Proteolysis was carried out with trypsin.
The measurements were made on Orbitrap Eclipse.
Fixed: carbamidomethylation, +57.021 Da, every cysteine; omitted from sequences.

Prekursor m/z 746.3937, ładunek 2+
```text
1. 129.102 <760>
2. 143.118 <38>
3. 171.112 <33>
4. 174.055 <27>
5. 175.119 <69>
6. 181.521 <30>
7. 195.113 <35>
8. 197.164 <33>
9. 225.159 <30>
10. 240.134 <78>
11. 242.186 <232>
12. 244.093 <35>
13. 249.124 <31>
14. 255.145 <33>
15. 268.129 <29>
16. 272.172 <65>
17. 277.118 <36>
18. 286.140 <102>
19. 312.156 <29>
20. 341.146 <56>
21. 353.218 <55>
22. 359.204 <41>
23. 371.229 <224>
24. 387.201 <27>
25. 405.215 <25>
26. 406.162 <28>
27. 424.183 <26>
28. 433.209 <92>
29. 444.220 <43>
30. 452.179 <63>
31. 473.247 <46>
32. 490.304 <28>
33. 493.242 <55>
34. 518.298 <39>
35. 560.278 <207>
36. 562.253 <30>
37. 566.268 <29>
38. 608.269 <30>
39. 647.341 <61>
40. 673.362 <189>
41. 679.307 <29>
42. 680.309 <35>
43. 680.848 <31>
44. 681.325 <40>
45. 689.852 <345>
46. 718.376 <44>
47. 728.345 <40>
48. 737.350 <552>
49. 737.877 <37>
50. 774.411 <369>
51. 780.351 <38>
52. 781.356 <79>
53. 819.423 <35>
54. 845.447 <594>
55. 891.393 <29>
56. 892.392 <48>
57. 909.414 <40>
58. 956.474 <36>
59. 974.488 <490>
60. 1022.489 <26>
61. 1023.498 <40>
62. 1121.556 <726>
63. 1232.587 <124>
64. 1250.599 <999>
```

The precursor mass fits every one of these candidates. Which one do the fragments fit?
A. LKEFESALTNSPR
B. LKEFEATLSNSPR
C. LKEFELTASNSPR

Result: B, LKEFEATLSNSPR.

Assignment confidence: 99%
Ion assignments: {"y_11": 1250.599, "y_10": 1121.556, "y_8": 845.447, "y_9": 974.488, "y_7": 774.411, "y_12++": 689.852, "b_2": 242.186, "b_3": 371.229, "y_5": 560.278, "y_6": 673.362, "y_11-H2O": 1232.587, "y_1": 175.119, "y_2": 272.172, "b_5": 647.341, "b_3-H2O": 353.218, "y_4": 473.247, "b_6": 718.376, "y_3": 359.204, "b_4": 518.298, "p-NH3++": 737.877, "internal EF": 277.118, "y_9-H2O": 956.474, "b_7": 819.423, "y_2-NH3": 255.145, "y_12-H2O++": 680.848, "internal EF-CO": 249.124, "b_2-NH3": 225.159, "internal EFE": 406.162, "a_4": 490.304, "internal KEF-H2O": 387.201, "internal KEF": 405.215}